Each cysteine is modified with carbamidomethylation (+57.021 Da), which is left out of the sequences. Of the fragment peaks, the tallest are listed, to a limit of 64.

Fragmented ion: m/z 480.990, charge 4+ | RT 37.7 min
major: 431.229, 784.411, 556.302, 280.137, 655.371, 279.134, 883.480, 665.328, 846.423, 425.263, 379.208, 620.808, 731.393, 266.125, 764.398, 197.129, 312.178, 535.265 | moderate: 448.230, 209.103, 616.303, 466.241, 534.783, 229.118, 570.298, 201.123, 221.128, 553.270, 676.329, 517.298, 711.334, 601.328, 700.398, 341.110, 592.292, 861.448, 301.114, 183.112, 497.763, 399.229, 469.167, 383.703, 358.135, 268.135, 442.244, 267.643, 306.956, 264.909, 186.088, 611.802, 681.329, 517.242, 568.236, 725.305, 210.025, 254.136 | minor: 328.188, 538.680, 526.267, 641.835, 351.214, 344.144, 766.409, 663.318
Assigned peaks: 183.11 IS-H2O internal; 186.09 QG internal; 201.12 IS internal; 209.10 b2; 229.12 VE internal; 266.13 b3; 268.14 b6-H2O^2+; 301.11 QGN(+0.98) internal; 312.18 y2; 328.19 y5^2+; 351.21 a4; 358.14 QGN(+0.98)G internal; 379.21 b4; 383.70 y6-H2O^2+; 425.26 y3; 442.24 y7^2+; 448.23 b5-H2O; 466.24 b5; 497.76 y8-NH3^2+; 526.27 y9-NH3^2+; 534.78 y9^2+; 535.27 b6-H2O; 553.27 b6; 556.30 y4; 592.29 y10^2+; 611.80 y11-H2O^2+; 620.81 y11^2+; 655.37 y5; 663.32 b7-H2O; 676.33 y12-NH3^2+; 681.33 b7; 784.41 y6; 883.48 y7
Rank 1: AHGISSQGN(+0.98)GQVEVMLHR (98%)
PTMs: deamidation on N9
Chemical formula: C79H129N27O27S
Bonds covered: 14 of 17

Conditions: The sample analysed here came from Homo sapiens. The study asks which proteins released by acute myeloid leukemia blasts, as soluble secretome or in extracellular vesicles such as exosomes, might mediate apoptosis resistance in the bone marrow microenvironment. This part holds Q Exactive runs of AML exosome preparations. Experimental condition: material: exosomes (extracellular vesicles) from AML blasts; clinical group: acute myeloid leukemia; method: LC-MS/MS, Q Exactive. Cleaved with trypsin. Fragmentation used: HCD.